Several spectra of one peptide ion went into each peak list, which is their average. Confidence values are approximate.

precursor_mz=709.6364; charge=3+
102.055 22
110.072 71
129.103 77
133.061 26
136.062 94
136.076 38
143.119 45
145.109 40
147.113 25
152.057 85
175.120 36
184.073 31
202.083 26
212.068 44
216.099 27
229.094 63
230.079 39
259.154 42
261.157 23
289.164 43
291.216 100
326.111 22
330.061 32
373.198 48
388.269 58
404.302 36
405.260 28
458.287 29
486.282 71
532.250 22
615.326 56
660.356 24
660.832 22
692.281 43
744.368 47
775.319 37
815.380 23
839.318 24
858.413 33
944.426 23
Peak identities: b3 at 486.28 | b4 at 615.33 | b2 at 373.20 | b5 at 744.37 | y5 at 692.28 | y2 at 289.16 | b1 at 259.15 | intact tag at 145.11 | y6-CH4SO at 775.32 | y1 at 175.12 | b6 at 858.41 | a3 at 458.29 | y6 at 839.32 | imm. E at 102.06 | y4 at 532.25
Peptide matches:
#1 [iTRAQ4plex]-NNIEENTNSQM[Oxidation]C[Carbamidomethyl]NENR [99%]
Elemental formula: C77[13C]3H131N28[15N]O35S2 | Theoretical neutral mass: 2125.8875 Da | Backbone bonds with an ion: 11 of 15

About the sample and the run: The material is from Plasmodium falciparum. For these spectra the fragmentation method was HCD.